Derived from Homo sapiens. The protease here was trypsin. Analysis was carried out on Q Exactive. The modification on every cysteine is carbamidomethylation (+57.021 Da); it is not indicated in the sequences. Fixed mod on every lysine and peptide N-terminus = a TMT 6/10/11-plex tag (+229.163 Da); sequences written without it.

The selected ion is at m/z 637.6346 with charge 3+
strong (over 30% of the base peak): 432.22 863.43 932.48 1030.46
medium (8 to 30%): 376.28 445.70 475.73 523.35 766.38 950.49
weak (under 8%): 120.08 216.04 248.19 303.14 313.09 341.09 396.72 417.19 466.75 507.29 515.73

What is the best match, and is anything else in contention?
HAS(ph)LDGASPY(ph)FK
How sure: 99%

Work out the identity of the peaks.
y4^2	432.22
y4	863.43
b8-18	1030.46
y3	766.38
y2	523.35
b8-98	950.49
y5^2	475.73
y1	376.28
b6^2	445.70
b6-98^2	396.72
int(PY(ph)-28)	313.09
b3-98	507.29
imm. Y(ph)	216.04
b8-18^2	515.73
b5^2	417.19
int(PY(ph))	341.09
imm. F	120.08
b3^2	303.14